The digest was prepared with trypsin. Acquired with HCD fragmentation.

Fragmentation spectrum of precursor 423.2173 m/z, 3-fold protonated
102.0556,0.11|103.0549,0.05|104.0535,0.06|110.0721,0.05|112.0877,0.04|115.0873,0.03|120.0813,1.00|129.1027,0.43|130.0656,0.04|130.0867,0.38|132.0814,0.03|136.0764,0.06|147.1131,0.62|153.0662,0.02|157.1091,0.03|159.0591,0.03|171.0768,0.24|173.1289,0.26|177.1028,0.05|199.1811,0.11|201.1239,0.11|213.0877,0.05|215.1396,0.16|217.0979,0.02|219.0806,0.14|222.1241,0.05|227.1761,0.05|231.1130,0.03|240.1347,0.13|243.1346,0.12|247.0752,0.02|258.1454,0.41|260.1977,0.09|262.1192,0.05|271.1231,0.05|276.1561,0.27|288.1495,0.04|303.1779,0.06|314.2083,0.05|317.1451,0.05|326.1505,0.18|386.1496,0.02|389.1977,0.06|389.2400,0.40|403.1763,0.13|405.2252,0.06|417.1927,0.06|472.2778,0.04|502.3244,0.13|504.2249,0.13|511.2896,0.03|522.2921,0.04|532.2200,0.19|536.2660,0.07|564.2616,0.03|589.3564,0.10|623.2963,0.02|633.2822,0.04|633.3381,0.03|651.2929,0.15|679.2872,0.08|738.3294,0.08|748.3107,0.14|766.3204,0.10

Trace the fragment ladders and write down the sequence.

The precursor's neutral mass is 1266.630 Da, given m/z 423.2173 and charge 3+.

Here is the y series, read from the C-terminus and starting from water plus a proton (19.018):
y1 147.1131: +128.0953 = K
y2 276.1561: +129.0430 = E
y3 389.2400: +113.0839 = L/I
y4 502.3244: +113.0844 = L/I
y5 589.3564: +87.0320 = S
What remains between the final y ion and the whole peptide (MH+)? 678.28 = a stretch of undetermined residues

b ladder (N-terminus first), start = proton (1.007):
b2 247.0752: +246.0679 = possibly D + M (order not shown)
b3 403.1763: +156.1011 = R
b4 532.2200: +129.0437 = E
b5 679.2872: +147.0672 = F
b6 766.3204: +87.0332 = S

Combined: [246.0679 Da]REFSLLEK. These steps give only the mass of each gap. Read L as L or I.

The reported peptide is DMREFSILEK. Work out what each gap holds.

- DM: calculated 246.067, observed 246.0679
Whole peptide: calculated 1266.628 Da, measured 1266.630.

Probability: 0.99
Peaks accounted for:
147.1131: y1
276.1561: y2
389.2400: y3
502.3244: y4
589.3564: y5
511.2896: y8(2+)
247.0752: b2
403.1763: b3
532.2200: b4
679.2872: b5
766.3204: b6
129.1027: y1-18
130.0867: y1-17
258.1454: y2-18
386.1496: b3-17
748.3107: b6-18
219.0806: a2
504.2249: a4
651.2929: a5
738.3294: a6
173.1289: int SI-28
199.1811: int IL-28
201.1239: int SI
215.1396: int LE-28
227.1761: int IL
243.1346: int LE
288.1495: int MR
314.2083: int SIL
417.1927: int MRE
564.2616: int MREF
102.0556: imm E
104.0535: imm M
112.0877: imm R-17
120.0813: imm F